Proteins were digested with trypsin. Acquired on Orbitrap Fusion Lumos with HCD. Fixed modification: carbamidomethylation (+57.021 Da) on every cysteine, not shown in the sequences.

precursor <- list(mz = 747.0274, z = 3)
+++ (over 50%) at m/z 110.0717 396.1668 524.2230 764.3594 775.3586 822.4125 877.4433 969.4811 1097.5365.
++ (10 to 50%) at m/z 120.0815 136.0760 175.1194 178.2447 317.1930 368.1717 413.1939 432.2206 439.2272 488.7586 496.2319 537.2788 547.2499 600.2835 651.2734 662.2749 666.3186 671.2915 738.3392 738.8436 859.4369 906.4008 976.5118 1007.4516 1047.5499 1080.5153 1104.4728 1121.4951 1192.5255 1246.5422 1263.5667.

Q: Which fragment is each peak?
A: 110.0717 imm(H), 175.1194 y1, 317.1930 y3, 432.2206 y4, 439.2272 b8^2+, 488.7586 b9^2+, 547.2499 y5, 651.2734 b6, 662.2749 y6, 764.3594 b7, 775.3586 y7, 859.4369 y16^2+, 877.4433 b8, 906.4008 y8, 976.5118 b9, 1007.4516 y9, 1047.5499 b10, 1104.4728 y10-17, 1121.4951 y10, 1192.5255 y11, 1246.5422 y12-17, 1263.5667 y12

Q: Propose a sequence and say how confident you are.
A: HPETGELLVAANTMIDDDAAR
Match probability: 0.99
Next best: -

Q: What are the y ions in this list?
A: y1, y3, y4, y5, y6, y7, y8, y9, y10, y11, y12 and y16.